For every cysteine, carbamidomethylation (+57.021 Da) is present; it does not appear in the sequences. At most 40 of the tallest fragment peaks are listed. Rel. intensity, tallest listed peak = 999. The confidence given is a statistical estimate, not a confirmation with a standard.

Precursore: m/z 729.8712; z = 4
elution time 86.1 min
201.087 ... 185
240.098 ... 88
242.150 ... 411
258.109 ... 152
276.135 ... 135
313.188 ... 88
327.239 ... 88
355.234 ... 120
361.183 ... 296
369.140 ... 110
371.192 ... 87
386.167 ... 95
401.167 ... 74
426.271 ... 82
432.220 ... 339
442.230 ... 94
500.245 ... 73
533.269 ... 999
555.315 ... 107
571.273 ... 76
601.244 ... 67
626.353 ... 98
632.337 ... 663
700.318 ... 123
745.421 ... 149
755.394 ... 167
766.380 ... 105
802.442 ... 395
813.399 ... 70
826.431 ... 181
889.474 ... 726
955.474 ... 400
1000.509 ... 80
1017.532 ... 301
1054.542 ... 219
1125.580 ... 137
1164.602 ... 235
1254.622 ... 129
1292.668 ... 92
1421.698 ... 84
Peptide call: AGIIAEAEAEVAEIQEQFQSGLVTAGER
Reliability: 99%
Modifications: none | Calculated mass: 2915.4512 Da | Observed mass: 2915.456 Da
Fragment annotation: 533.269 [y5+]; 889.474 [y9+]; 632.337 [y6+]; 242.150 [b3+]; 955.474 [b10+]; 802.442 [y8+]; 432.220 [y4+]; 1017.532 [y10+]; 361.183 [y3+]; 1164.602 [y11+]; 1054.542 [b11+]; 201.087 [int(AE)]; 826.431 [b9+]; 755.394 [b8+]; 258.109 [int(QE)]; 745.421 [y7+]; 1125.580 [b12+]; 276.135 [int(QF)]; 1254.622 [b13+]; 355.234 [b4+]; 555.315 [b6+]; 766.380 [y14-H2O++]; 626.353 [b7+]; 386.167 [int(QEQ)]; 442.230 [int(AEIQ)]; 1292.668 [y12+]; 240.098 [int(QE-H2O)]; 327.239 [a4+]; 371.192 [int(EIQ)]; 1421.698 [y13+]; 426.271 [b5+]; 1000.509 [y10-NH3+]; 401.167 [int(AEAE)]

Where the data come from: The sample was taken from Photorhabdus laumondii. Protein cleavage by trypsin. What were the spectra measured on? Q Exactive.